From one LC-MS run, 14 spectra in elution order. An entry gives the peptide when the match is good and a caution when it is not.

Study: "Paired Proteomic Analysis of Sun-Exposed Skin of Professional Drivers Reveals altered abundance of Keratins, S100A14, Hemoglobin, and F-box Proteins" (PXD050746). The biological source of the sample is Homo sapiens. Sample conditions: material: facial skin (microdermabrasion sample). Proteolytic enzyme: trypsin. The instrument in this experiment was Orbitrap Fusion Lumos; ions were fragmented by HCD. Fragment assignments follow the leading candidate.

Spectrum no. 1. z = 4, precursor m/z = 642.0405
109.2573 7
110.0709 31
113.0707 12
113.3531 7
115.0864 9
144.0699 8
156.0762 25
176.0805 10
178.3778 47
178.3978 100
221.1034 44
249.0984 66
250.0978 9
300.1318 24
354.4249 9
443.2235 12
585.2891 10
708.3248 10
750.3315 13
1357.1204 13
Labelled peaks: -
Possible peptides: unidentified

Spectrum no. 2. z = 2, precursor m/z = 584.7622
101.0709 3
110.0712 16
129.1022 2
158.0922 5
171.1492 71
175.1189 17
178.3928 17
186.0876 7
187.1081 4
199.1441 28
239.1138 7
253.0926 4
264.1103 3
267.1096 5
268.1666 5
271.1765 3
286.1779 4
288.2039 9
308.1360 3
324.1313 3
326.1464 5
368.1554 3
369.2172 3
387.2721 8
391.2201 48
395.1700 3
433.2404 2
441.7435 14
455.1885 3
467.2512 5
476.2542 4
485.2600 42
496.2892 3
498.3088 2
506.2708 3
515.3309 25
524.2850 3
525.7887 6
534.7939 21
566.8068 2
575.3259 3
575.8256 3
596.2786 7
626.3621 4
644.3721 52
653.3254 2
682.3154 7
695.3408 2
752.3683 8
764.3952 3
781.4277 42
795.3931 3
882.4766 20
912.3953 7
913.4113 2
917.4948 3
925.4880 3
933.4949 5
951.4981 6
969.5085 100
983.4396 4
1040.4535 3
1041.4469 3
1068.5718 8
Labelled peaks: 912.3953 = y7, 983.4396 = y8, 1040.4535 = y9, 186.0876 = b2, 129.1022 = y1-H2O, 239.1138 = b3-H2O, 368.1554 = b4-H2O, 101.0709 = a1, 158.0922 = a2, 110.0712 = imm H
Possible peptides:
* QGAEC[Carbamidomethyl]PHQNK: 0.90
Share of listed intensity explained: 8%; Species: Homo sapiens; Order taken from the database: E4-K10

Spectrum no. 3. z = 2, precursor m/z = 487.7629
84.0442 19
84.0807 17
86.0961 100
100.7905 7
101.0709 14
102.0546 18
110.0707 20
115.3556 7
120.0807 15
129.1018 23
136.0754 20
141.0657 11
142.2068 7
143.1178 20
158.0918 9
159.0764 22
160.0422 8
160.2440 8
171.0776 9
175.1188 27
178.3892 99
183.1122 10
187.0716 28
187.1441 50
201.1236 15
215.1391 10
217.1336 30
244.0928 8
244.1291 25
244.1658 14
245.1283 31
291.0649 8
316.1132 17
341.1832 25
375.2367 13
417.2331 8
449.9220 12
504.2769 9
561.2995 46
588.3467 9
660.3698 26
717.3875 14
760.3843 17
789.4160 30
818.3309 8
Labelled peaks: -
Possible peptides: unknown
Some peaks fit a peptide that may have been co-isolated: GEEVGELSR (2+, m/z 488.24): 175.1188 = y1, 187.0716 = b2, 316.1132 = b3, 375.2367 = y3, 504.2769 = y4, 561.2995 = y5, 660.3698 = y6

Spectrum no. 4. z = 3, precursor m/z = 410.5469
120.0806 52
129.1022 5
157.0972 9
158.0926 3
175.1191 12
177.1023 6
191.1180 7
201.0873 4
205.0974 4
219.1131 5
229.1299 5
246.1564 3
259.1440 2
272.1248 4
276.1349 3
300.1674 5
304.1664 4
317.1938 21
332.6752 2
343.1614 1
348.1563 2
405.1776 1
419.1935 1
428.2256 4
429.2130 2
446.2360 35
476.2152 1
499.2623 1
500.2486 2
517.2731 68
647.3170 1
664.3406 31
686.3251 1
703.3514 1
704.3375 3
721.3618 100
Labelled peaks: 175.1191 = y1, 157.0972 = b2, 343.1614 = b4, 499.2623 = b5, 158.0926 = y1-NH3, 500.2486 = y9-NH3(2+), 129.1022 = a2
Possible peptides:
* GVGERGGKPGC[Carbamidomethyl]R: 0.50
* GEAGVIGERGER: 0.10
More than one sequence is compatible with the scan.
Likely co-fragmented peptide: VGFAEAAR (2+, m/z 410.72): 246.1564 = y2, 304.1664 = b3, 317.1938 = y3, 446.2360 = y4, 517.2731 = y5, 664.3406 = y6, 721.3618 = y7

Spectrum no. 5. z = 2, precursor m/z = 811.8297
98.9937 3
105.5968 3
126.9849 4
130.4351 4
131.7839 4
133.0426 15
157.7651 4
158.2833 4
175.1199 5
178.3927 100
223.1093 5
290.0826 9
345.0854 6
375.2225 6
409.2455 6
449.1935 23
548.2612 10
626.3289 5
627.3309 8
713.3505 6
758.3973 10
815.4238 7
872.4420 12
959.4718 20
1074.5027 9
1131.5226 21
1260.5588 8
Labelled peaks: 175.1199 = y1, 449.1935 = y3, 548.2612 = y4, 758.3973 = y6, 815.4238 = y7, 872.4420 = y8, 959.4718 = y9, 1074.5027 = y10, 1131.5226 = y11, 1260.5588 = y12, 345.0854 = b3-H2O, 290.0826 = internal-C[Carbamidomethyl]E, 133.0426 = imm C(cam)
Possible peptides:
* DSC[Carbamidomethyl]EGDSGGPLVC[Carbamidomethyl]NR: 0.99
Share of listed intensity explained: 49%; Species: Homo sapiens; Order taken from the database: D1-C3, P10-L11, C13-N14

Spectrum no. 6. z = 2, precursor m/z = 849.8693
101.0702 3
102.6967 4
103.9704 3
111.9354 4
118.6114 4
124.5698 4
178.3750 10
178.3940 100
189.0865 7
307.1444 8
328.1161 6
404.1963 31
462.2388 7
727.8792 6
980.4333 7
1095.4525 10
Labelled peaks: 307.1444 = y2, 404.1963 = y3, 980.4333 = y8, 1095.4525 = y9, 189.0865 = b2, 101.0702 = imm Q
Possible peptides:
* STSSQLDC[Carbamidomethyl]VDTTPC[Carbamidomethyl]K: 0.90
Share of listed intensity explained: 31%; Species: Homo sapiens; Order taken from the database: S1-T2, S3-L6, C8-T12, C14-K15

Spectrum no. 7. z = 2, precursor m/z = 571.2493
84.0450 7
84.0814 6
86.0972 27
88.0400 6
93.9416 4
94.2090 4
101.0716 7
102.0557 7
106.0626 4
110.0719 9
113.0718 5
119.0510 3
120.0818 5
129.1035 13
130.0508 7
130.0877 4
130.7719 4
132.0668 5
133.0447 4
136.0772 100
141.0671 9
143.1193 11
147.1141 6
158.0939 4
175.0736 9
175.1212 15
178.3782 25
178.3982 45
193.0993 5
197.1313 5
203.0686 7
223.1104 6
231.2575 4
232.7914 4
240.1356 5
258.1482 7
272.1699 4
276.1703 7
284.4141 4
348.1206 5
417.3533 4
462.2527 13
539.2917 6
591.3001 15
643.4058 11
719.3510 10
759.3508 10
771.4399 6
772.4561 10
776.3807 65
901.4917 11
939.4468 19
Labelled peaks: 175.1212 = y1, 276.1703 = y2, 462.2527 = y3, 591.3001 = y4, 719.3510 = y5, 776.3807 = y6, 939.4468 = y7, 203.0686 = b2, 158.0939 = y1-NH3, 759.3508 = y6-NH3, 348.1206 = b3-H2O, 88.0400 = a1, 175.0736 = a2, 84.0450 = imm E-H2O, 101.0716 = imm Q, 102.0557 = imm E, 136.0772 = imm Y
Possible peptides:
* DSYGQEWTR: 0.99
Share of listed intensity explained: 51%; Species: Homo sapiens; Order taken from the database: D1-S2

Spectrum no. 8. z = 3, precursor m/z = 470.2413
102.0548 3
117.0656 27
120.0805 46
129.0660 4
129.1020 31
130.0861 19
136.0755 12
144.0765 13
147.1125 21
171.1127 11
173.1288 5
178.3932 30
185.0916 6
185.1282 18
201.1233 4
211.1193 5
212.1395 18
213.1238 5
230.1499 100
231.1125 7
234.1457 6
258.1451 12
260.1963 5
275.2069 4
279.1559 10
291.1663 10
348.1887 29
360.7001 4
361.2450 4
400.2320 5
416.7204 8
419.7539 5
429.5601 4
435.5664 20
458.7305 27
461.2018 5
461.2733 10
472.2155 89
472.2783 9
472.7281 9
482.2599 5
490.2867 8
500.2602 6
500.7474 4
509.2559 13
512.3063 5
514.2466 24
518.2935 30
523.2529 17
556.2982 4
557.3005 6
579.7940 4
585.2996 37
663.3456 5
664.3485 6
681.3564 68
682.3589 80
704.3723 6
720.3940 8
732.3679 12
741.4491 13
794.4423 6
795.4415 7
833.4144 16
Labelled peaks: -
Possible peptides: unknown

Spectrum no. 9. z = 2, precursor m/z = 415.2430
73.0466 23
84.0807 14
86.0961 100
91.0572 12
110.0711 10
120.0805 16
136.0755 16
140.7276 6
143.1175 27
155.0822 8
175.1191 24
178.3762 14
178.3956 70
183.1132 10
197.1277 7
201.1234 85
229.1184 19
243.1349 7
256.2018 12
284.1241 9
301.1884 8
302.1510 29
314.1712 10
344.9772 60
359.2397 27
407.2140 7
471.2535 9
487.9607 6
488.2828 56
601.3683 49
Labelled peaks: 175.1191 = y1, 359.2397 = y3, 488.2828 = y4, 601.3683 = y5, 301.1884 = y5(2+), 229.1184 = b2, 201.1234 = a2, 243.1349 = internal-IE, 314.1712 = internal-IEA, 86.0961 = imm L/I
Possible peptides:
* DLIEAIR: 0.30
* DLLEALR: 0.30
I/L variants: identical fragment masses.

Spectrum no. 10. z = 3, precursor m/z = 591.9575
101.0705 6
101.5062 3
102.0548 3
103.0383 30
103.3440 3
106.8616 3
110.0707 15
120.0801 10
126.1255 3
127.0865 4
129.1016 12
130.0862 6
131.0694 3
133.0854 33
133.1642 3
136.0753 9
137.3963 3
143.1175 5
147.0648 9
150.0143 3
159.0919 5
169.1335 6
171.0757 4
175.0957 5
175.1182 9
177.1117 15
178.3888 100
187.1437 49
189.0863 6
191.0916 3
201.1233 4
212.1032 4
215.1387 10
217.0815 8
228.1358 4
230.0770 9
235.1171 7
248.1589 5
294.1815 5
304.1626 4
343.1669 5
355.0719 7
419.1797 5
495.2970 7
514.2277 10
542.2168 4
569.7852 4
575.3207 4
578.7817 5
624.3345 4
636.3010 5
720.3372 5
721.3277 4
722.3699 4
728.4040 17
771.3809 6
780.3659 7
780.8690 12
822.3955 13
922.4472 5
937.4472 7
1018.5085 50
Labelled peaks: 175.1182 = y1, 636.3010 = y5, 822.3955 = y6, 1018.5085 = y8, 780.3659 = y13(2+), 215.1387 = b2, 569.7852 = b10(2+), 721.3277 = y12-NH3(2+), 187.1437 = a2, 102.0548 = imm E, 110.0707 = imm H, 120.0801 = imm F, 159.0919 = imm W, 780.8690 = y13(2+) 13C
Possible peptides:
* TLTDTSHPVWNEAFR: 0.90
Share of listed intensity explained: 32%; Species: Homo sapiens; Order taken from the database: T1-L2, T3-H7, P8-V9, N11-F14

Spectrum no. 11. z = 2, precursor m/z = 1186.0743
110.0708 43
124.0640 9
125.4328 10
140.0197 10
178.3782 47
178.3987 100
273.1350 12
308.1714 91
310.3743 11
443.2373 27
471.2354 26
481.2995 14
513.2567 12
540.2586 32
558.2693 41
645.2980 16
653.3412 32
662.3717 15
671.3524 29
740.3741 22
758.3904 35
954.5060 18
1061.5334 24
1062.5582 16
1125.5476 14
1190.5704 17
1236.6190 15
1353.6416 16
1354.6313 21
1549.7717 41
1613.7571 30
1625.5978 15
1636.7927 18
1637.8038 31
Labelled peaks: 1125.5476 = y10, 1613.7571 = y14, 308.1714 = b3, 471.2354 = b4, 558.2693 = b5, 671.3524 = b6, 758.3904 = b7, 954.5060 = b9, 1061.5334 = y10-CH4SO, 1353.6416 = y12-CH4SO, 1549.7717 = y14-CH4SO, 1636.7927 = y15-CH4SO, 540.2586 = b5-H2O, 653.3412 = b6-H2O, 740.3741 = b7-H2O, 443.2373 = a4, 110.0708 = imm H, 1637.8038 = y15-CH4SO 13C
Possible peptides:
* LGHYSLSPVYESGQQM[Oxidation]FQGVK: 0.90
Share of listed intensity explained: 63%; Species: Homo sapiens; Order taken from the database: L1-H3, P8-V9, Y10-E11, S12-K21

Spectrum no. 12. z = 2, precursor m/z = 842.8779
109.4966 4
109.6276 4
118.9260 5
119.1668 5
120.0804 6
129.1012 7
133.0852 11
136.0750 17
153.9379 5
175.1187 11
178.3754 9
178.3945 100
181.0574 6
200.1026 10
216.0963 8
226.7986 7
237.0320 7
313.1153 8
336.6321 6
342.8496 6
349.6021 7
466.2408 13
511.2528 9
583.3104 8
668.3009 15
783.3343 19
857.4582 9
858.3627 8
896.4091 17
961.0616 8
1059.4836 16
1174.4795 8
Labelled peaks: 175.1187 = y1, 466.2408 = y3, 668.3009 = y5, 783.3343 = y6, 896.4091 = y7, 1059.4836 = y8, 511.2528 = b5, 136.0750 = imm Y
Possible peptides:
* [Gln->pyro-Glu]-QALNTDYLDSDYQR: 0.99
Share of listed intensity explained: 31%; Species: Homo sapiens; Order taken from the database: Q1-T5, S10-D11, Y12-Q13

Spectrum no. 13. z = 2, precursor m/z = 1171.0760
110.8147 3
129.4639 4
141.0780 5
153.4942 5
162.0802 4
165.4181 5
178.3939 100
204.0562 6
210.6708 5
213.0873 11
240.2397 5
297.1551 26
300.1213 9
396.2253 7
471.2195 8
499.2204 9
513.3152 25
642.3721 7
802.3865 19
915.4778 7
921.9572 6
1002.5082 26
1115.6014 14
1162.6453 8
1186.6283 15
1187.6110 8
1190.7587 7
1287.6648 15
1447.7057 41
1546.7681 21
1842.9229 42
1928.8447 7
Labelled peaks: 513.3152 = y4, 802.3865 = y6, 915.4778 = y7, 1002.5082 = y8, 1115.6014 = y9, 1186.6283 = y10, 1287.6648 = y11, 1447.7057 = y12, 1546.7681 = y13, 1842.9229 = y16, 921.9572 = y16(2+), 499.2204 = b6, 471.2195 = a6, 213.0873 = internal-PD, 297.1551 = internal-PAQ, 300.1213 = internal-PDS, 396.2253 = internal-PAQV
Possible peptides:
* GAPDSAPAQVC[Carbamidomethyl]TALSLC[Carbamidomethyl]EPLQR: 0.90
Share of listed intensity explained: 63%; Species: Homo sapiens; Order taken from the database: G1-A6, P7-Q9, C17-E18, P19-R22

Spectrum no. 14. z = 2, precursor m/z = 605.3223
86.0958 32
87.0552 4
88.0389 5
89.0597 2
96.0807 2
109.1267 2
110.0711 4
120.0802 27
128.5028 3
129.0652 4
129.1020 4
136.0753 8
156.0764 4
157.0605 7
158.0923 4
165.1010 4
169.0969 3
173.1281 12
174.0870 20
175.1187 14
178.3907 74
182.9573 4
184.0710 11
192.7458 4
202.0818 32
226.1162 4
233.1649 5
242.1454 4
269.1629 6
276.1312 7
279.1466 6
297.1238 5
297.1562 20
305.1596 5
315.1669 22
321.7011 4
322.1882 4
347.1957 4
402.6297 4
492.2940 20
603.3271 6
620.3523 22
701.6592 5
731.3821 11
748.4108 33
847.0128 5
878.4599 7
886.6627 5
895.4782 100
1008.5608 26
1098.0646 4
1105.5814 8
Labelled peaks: 175.1187 = y1, 322.1882 = y2, 492.2940 = y4, 620.3523 = y5, 748.4108 = y6, 895.4782 = y7, 1008.5608 = y8, 202.0818 = b2, 315.1669 = b3, 158.0923 = y1-NH3, 305.1596 = y2-NH3, 603.3271 = y5-NH3, 731.3821 = y6-NH3, 878.4599 = y7-NH3, 184.0710 = b2-H2O, 297.1562 = b3-H2O, 87.0552 = a1, 174.0870 = a2, 86.0958 = imm L/I, 120.0802 = imm F
Possible peptides:
* NSIFQQGLFR: 0.99
Share of listed intensity explained: 66%; Species: Homo sapiens; Order taken from the database: N1-S2, G7-L8